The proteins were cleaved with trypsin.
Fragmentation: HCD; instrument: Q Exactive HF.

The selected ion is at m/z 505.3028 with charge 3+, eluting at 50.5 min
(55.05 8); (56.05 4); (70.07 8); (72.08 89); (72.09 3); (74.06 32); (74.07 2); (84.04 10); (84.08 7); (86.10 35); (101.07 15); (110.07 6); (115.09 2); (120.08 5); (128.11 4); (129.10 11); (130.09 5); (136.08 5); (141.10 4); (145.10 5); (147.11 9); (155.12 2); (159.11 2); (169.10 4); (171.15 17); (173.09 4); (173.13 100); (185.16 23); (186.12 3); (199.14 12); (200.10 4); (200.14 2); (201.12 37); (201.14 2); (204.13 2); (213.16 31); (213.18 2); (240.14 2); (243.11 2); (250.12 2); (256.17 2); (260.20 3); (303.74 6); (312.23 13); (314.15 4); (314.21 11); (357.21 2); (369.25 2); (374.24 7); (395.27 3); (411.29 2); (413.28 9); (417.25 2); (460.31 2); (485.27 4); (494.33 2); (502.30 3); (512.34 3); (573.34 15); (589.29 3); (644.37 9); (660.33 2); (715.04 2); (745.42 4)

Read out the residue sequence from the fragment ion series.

At charge 3+, a precursor m/z of 505.3028 gives a neutral mass of 1512.887 Da.

In the y series, reading runs from the C-terminus and begins at water plus a proton (19.018):
y1 147.11: +128.09 = K
y2 260.20: +113.09 = L/I
y3 374.24: +114.04 = N
y4 502.30: +128.06 = Q
y5 573.34: +71.04 = A
y6 644.37: +71.03 = A
y7 745.42: +101.05 = T
Gap between the last y ion and the whole peptide (MH+): 768.47 = a gap (residues unknown)

Reading from the N-terminal end, the b series starts at a proton (1.007):
b2 201.12: +200.11 = possibly L/I + S, or T + V
b3 314.21: +113.09 = L/I
b4 413.28: +99.07 = V
b5 512.34: +99.06 = V

Between the cleavages of b 512.34 and y 745.42, by the precursor mass: 257.14 = possibly E + K, or R + T

Together the steps give [gap 200.11]LVV[gap 257.14]TAAQNLK, with each open stretch written as its mass. Leu and Ile weigh the same, so both are written L.

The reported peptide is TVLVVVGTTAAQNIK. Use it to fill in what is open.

200.11 Da is TV, whose residues add up to 200.116.
257.14 Da is VGT, whose residues add up to 257.138.
The whole peptide comes to 1512.888 Da, against 1512.887 measured.

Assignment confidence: confident
Fragment annotation:
| m/z | ion |
|---|---|
| 173.13 | a2 |
| 72.08 | immonium V |
| 201.12 | b2 |
| 86.10 | immonium L/I |
| 74.06 | y1^2 |
| 213.16 | int VL |
| 185.16 | int VL-CO |
| 171.15 | int VV-CO |
| 573.34 | y5 |
| 101.07 | immonium Q |
| 312.23 | int VLV |
| 199.14 | int VV |
| 314.21 | b3 |
| 129.10 | y1-H2O |
| 84.04 | immonium Q-NH3 |
| 147.11 | y1 |
| 413.28 | b4 |
| 644.37 | y6 |
| 374.24 | y3 |
| 84.08 | immonium K-NH3 |
| 130.09 | y1-NH3 |
| 145.10 | int TA-CO |
| 173.09 | int TA |
| 314.15 | int AQN |
| 200.10 | int AQ |
| 745.42 | y7 |
| 485.27 | y4-NH3 |
| 502.30 | y4 |
| 512.34 | b5 |
| 260.20 | y2 |
| 395.27 | b4-H2O |
| 357.21 | y3-NH3 |
| 256.17 | int VVG |
| 411.29 | int VLVV |
| 494.33 | b5-H2O |
| 243.11 | int QN |